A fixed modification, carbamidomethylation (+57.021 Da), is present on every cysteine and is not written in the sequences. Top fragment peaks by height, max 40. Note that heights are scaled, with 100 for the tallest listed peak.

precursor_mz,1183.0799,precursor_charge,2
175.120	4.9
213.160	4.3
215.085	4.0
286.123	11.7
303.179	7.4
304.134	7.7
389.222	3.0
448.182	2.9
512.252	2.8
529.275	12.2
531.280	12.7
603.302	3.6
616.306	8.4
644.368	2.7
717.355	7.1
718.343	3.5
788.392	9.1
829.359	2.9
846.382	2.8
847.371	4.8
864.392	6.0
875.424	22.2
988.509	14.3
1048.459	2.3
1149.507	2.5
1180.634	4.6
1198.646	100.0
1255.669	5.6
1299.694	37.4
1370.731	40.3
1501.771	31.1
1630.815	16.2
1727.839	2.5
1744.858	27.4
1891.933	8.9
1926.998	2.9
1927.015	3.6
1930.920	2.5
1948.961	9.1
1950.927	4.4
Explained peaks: y1 175.12, y3 303.18, y5 529.28, y6 616.31, y7 717.36, y8 788.39, y9 875.42, y10 988.51, y12 1198.65, y13 1299.69, y14 1370.73, y15 1501.77, y16 1630.82, y17 1744.86, y18 1891.93, y19 1948.96, b3 304.13, b8 864.39, y5-17 512.25, y12-18 1180.63, y17-17 1727.84, b2-18 215.09, b3-18 286.12, b6-18 603.30, b8-18 846.38, b8-17 847.37, b10-18 1048.46, b11-18 1149.51, int ALGF 389.22, int GFNE 448.18
ID: MTALGFNEMATPILSATSPEGAR
Chance of being right: 99%
Close rivals: none found
Calculated mass: 2364.1454 Da
Matched intensity: 90%
Backbone bonds with an ion: 17 of 22
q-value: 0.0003
Protein: Aspartate--tRNA ligase (aspS, A0ABY3Z2Y7)
Residues: 156-178
Organism: Streptomyces rimosus
Measured neutral mass: 2364.145 Da
Order not shown by the fragments: M1-A3, P12-I13, P19-E20, G21-A22

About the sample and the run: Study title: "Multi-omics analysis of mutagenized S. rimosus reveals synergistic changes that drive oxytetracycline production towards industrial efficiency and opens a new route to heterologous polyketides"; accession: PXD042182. Biological source: Streptomyces rimosus subsp. rimosus. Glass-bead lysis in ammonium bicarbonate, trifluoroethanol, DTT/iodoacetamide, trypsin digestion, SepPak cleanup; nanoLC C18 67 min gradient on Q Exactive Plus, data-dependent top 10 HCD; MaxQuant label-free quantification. Sample conditions: material: cells. The proteins were cleaved with trypsin. Note that fragments of known charge are reported as if singly charged.